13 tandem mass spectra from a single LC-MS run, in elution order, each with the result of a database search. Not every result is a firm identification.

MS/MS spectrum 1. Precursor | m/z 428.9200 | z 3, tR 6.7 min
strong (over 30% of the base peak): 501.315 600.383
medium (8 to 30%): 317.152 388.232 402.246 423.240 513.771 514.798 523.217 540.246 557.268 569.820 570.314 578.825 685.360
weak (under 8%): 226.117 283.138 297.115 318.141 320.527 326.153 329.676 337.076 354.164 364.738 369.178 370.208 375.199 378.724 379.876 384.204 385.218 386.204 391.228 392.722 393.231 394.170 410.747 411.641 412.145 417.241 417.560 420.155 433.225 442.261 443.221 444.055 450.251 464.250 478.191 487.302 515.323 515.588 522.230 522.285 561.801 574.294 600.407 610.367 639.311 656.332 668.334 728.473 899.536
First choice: KQEGNKVVNRL, probability 99%
Error: +5.6 ppm
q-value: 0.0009
Order taken from the database: N9-L11
Marked peaks:
y6++ 364.738
b3-NH3+ 369.178
b7-NH3++ 384.204
y3-NH3+ 385.218
b3+ 386.204
b7++ 392.722
y3+ 402.246
precursor-NH3+++ 423.240
b8++ 442.261
b4+ 443.221
y4+ 501.315
y9++ 514.798
b5-NH3+ 540.246
b5+ 557.268
y10-H2O++ 569.820
y10-NH3++ 570.314
y10++ 578.825
y5+ 600.383
b6-NH3+ 668.334
b6+ 685.360
y6+ 728.473
y8+ 899.536

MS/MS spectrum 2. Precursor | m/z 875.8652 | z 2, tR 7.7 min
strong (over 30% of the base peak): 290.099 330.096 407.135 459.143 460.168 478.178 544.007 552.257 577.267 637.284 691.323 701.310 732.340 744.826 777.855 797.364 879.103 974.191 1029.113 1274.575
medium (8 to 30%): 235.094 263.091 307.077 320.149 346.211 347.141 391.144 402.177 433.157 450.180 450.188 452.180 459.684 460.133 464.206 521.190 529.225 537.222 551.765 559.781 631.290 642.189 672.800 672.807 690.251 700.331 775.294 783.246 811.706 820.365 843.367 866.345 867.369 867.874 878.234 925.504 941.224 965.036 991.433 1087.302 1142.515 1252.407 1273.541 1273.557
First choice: MMSGAPDAGGQGGGGGGGSSR, probability 90%
Error: -0.0 ppm
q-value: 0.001
Order taken from the database: P6-D7, A8-G12, G15-R21
Marked peaks:
a2+ 235.094
b2+ 263.091
internal MSGA 347.141
b4+ 407.135
a5+ 450.188
b5-H2O+ 460.168
b5+ 478.178
y7+ 577.267
y16++ 637.284
y17++ 672.800
b7+ 690.251
y9+ 691.323
y18++ 701.310
y19++ 744.826
y16+ 1273.557

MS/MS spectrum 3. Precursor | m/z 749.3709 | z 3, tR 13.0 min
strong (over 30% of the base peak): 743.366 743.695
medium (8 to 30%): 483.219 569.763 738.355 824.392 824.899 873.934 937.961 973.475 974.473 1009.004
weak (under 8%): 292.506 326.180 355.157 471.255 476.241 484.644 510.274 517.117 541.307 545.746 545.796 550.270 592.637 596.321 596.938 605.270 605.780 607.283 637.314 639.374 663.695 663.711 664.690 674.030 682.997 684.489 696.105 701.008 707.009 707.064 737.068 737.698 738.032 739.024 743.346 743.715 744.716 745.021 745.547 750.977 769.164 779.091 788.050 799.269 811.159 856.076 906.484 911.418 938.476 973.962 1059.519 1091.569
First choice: QTAAQVGRPQAPMGSYQRHY, probability 90%
Error: +4.4 ppm
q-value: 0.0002
Order taken from the database: G7-Q10, P12-Y20
Marked peaks:
b4-NH3+ 355.157
b5-NH3+ 483.219
b10-H2O++ 510.274
b11-H2O++ 545.796
y9++ 569.763
y10++ 605.270
precursor-H2O+++ 743.366
precursor-NH3+++ 743.695
y14++ 824.392
y15++ 873.934
y16++ 937.961
y17++ 973.475
y18++ 1009.004
y19++ 1059.519
b11-NH3+ 1091.569

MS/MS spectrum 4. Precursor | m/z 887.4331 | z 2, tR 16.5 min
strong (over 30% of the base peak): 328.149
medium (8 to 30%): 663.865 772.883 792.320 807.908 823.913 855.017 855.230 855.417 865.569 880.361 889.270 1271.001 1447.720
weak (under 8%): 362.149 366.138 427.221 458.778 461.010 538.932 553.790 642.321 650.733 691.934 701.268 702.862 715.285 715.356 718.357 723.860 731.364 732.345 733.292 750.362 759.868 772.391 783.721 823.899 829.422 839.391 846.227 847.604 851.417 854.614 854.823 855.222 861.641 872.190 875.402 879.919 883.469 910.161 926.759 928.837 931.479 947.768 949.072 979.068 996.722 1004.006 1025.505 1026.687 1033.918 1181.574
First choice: GAPSGPGPQPNQKMVPPD, probability 90%
Error: +0.0 ppm
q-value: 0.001
Order taken from the database: G1-S4, P6-Q9, P10-M14, P17-D18
Marked peaks:
y3+ 328.149
y4+ 427.221
y13++ 702.862
b15-NH3++ 715.356
b15++ 723.860
y14++ 731.364
b9-NH3+ 732.345
b16++ 772.391
y9+ 1025.505

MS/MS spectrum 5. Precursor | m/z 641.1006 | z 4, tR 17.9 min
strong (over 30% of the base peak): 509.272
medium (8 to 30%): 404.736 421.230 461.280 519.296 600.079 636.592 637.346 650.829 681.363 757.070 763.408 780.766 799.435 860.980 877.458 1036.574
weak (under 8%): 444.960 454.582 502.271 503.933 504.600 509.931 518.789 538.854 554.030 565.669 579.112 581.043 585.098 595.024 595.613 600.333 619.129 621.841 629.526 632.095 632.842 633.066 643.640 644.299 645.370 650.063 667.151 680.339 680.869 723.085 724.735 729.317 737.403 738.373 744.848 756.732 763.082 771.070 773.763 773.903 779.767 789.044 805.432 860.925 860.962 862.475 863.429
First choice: SHKDKLVLDPKSKEDDRYLKF, probability 90%
Error: +3.3 ppm
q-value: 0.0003
Order taken from the database: S1-H2, K3-V7, P10-K11, S12-D15, D16-L19
Marked peaks:
b7++ 404.736
y6++ 421.230
b8++ 461.280
y12+++ 509.272
b9++ 518.789
precursor-H2O++++ 636.592
y10++ 650.829
b19+++ 756.732
b19+++ 13C 757.070
y12++ 763.408
y19+++ 779.767
b20+++ 799.435
b15++ 860.962
y14++ 877.458
b9+ 1036.574

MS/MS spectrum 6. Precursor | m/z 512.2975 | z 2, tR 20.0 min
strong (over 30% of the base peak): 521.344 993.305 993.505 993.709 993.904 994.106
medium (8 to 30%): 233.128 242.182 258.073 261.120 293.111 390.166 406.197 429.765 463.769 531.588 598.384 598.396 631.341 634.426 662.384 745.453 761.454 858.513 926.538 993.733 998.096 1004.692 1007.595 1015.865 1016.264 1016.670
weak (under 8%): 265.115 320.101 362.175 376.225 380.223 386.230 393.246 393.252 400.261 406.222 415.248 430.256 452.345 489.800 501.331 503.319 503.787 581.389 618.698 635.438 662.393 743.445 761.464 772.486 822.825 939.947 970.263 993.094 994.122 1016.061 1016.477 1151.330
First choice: PYEIKKVF, probability 99%
Error: +0.4 ppm
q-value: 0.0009
Order taken from the database: none
Marked peaks:
a2+ 233.128
b2+ 261.120
a3+ 362.175
y3-NH3+ 376.225
b6++ 380.223
b3+ 390.166
y3+ 393.252
internal YEI 406.197
b7++ 429.765
y7++ 463.769
precursor-NH3++ 503.787
y4+ 521.344
b5+ 631.341
y5+ 634.426
y6-H2O+ 745.453
b7+ 858.513
y7+ 926.538

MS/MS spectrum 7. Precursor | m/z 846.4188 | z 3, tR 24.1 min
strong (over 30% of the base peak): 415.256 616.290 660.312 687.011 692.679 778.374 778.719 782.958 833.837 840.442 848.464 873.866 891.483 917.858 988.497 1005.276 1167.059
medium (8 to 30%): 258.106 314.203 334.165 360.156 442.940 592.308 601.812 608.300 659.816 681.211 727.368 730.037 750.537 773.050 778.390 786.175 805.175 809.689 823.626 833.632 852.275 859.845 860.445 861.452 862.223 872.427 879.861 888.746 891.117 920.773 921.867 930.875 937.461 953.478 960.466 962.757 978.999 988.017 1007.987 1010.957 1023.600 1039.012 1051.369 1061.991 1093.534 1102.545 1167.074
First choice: SLLTSQENSSTTSPARNSLTQEVS, probability 60%
Marked peaks:
b3+ 314.203
y3+ 334.165
b4+ 415.256
y11-H2O++ 592.308
b9+ 960.466
b19-H2O++ 978.999
y20++ 1061.991
b21-H2O++ 1093.534
b21++ 1102.545
b22++ 1167.059

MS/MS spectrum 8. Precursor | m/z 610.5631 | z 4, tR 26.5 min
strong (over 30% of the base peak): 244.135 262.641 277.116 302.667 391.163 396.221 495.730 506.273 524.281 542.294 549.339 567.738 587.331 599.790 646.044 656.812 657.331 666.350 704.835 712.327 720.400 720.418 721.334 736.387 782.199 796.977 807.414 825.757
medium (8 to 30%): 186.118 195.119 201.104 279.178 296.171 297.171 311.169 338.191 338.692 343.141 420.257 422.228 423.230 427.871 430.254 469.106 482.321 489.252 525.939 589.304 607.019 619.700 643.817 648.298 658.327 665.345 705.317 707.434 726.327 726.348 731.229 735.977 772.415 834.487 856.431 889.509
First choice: EVGKQPVIFENPMYAAKDSTSK, probability 90%
Error: +3.3 ppm
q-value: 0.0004
Order taken from the database: E1-Q5, P6-F9, P12-Y14, K17-D18, S19-K22
Marked peaks:
b5-H2O++ 262.641
b6-H2O++ 311.169
internal NPM 343.141
internal FEN 391.163
b4-H2O+ 396.221
y4+ 422.228
b5-H2O+ 524.281
b5+ 542.294
y11++ 599.790
y12-NH3++ 648.298
y12++ 656.812
y6+ 665.345
y13-H2O++ 712.327
b7-H2O+ 720.400
y13++ 721.334
y7+ 736.387
y8+ 807.414
b8-NH3+ 834.487

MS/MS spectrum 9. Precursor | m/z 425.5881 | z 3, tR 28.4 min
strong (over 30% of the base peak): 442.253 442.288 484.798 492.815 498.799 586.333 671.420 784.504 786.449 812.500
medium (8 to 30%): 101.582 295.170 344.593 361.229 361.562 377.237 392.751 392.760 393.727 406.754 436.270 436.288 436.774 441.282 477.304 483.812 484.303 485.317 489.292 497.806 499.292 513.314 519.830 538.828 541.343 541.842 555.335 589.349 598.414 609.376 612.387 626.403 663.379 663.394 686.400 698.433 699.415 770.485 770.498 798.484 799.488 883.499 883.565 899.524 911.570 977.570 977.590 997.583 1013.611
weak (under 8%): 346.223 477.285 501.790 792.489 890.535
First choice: PTVSVKRDLLF, probability 99%
Error: +2.4 ppm
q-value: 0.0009
Order taken from the database: V5-K6, R7-D8
Marked peaks:
y7-H2O++ 436.774
b8++ 442.253
y8++ 489.292
b9++ 498.799
y9++ 538.828
b10++ 555.335
y10++ 589.349
y5+ 663.379
b8+ 883.499
y7+ 890.535
y8+ 977.570

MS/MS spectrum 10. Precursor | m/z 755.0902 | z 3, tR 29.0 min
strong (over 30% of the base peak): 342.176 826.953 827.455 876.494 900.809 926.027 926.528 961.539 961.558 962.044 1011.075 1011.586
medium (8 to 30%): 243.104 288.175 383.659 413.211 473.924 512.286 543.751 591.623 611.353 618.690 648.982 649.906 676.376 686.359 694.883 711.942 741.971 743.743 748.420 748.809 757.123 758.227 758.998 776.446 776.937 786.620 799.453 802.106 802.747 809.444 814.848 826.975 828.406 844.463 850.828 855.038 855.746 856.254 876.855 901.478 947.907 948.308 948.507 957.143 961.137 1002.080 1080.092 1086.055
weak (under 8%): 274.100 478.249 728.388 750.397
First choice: NQVAVVTGGGTGIGKAVSRELLH, probability 90%
Error: +1.9 ppm
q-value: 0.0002
Order taken from the database: N1-Q2, G8-H23
Marked peaks:
b2+ 243.104
b3+ 342.176
b4+ 413.211
b5+ 512.286
b6+ 611.353
y16++ 776.446
y17++ 826.953
y17++ 13C 827.455
y18++ 876.494
y19++ 926.027
y19++ 13C 926.528
y20++ 961.539
y21-H2O++ 1002.080
y21++ 1011.075
y21++ 13C 1011.586

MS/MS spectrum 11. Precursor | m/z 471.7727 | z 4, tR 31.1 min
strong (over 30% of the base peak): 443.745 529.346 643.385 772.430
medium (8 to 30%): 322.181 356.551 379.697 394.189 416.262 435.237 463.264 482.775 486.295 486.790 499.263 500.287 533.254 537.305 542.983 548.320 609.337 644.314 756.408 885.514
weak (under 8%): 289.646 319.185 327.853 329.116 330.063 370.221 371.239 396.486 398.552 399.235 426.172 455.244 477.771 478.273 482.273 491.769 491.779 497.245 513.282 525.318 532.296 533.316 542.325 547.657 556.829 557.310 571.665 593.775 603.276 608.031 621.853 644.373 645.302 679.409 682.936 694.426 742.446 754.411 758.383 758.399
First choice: KDNRFPKILENLRLQ, probability 90%
Error: -6.6 ppm
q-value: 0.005
Order taken from the database: K1-D2, N3-P6, L14-Q15
Marked peaks:
b6++ 379.697
y3-NH3+ 399.235
y3+ 416.262
b7-NH3++ 435.237
b7++ 443.745
b8-NH3++ 491.779
b4-NH3+ 497.245
b8++ 500.287
y4+ 529.346
b13+++ 542.325
y13+++ 547.657
b9-NH3++ 548.320
b9++ 556.829
y5+ 643.385
b5-NH3+ 644.314
y6-H2O+ 754.411
b6+ 758.399
y6+ 772.430
y7+ 885.514

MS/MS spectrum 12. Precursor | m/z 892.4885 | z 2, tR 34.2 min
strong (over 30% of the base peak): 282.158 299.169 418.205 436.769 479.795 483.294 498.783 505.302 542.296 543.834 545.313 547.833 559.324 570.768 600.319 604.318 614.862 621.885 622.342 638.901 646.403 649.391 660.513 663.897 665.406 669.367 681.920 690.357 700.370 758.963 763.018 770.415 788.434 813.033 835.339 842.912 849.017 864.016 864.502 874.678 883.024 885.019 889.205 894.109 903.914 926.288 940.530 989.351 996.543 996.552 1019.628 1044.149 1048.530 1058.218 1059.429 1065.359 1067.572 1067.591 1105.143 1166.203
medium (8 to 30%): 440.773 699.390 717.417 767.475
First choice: NALFVTAAPPSGVPSSIR, probability 90%
Error: -0.2 ppm
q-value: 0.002
Order taken from the database: N1-L3, F4-V5, T6-A7, P9-V13, P14-R18
Marked peaks:
b3+ 299.169
y10++ 498.783
y5-NH3+ 542.296
b5+ 545.313
y5+ 559.324
b7-H2O+ 699.390
b7-NH3+ 700.370
b8-H2O+ 770.415
b8+ 788.434
y10+ 996.543
y11+ 1067.591

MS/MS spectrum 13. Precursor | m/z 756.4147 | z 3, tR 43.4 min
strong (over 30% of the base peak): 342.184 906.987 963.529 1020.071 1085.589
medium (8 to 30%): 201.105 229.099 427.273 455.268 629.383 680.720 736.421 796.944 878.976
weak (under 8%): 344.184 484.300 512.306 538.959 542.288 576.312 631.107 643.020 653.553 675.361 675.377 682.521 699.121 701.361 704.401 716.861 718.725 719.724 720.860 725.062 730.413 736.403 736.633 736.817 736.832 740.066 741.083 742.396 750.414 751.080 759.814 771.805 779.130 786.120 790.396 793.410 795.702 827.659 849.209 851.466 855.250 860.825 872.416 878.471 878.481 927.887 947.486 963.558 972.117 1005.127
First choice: PMILGYWNVRGLTHPIRML, probability 90%
Error: -0.4 ppm
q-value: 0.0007
Order taken from the database: W7-H14, P15-L19
Marked peaks:
a2+ 201.105
b2+ 229.099
b3+ 342.184
a4+ 427.273
b4+ 455.268
y5+ 629.383
b6+ 675.361
b13-H2O++ 742.396
precursor-H2O+++ 750.414
y13++ 796.944
y14++ 878.481
y15++ 906.987
y16++ 963.529
y17++ 1020.071
y18++ 1085.589

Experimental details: The sample analysed here came from Mus musculus. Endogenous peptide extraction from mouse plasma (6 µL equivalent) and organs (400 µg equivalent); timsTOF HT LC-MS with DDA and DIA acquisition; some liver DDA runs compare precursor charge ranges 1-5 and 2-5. The sample: material: kidney; extract: endogenous peptide extract. Keep in mind that nobody digested this sample with a protease before measuring it. MS instrument: timsTOF HT.